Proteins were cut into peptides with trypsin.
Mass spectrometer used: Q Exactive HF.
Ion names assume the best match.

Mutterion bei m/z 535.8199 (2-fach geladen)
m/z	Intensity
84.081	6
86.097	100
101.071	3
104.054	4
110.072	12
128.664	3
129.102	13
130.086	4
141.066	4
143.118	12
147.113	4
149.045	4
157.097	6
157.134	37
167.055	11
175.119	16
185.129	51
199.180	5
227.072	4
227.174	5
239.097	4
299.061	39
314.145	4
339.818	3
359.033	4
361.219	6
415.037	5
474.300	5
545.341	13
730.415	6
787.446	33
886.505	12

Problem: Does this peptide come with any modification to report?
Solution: No, nothing to report.

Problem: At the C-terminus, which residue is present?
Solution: R, arginine.

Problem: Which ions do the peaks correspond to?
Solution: 86.097 (immonium L/I); 101.071 (immonium Q); 129.102 (int. VG-CO); 157.097 (int. VG); 157.134 (a2); 175.119 (y1); 185.129 (b2); 314.145 (int. GGQA); 361.219 (y3); 474.300 (y4); 545.341 (y5); 730.415 (y7); 787.446 (y8); 886.505 (y9)

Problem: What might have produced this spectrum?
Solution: LAVGGQAISVR (0.99)

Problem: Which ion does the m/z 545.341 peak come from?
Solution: The ion y5 gives the peak at m/z 545.341; it corresponds to the last 5 residues (AISVR), charge 1+.

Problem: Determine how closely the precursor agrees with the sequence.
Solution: The calculated m/z equals 535.8195; accordingly, the error equals +0.8 ppm.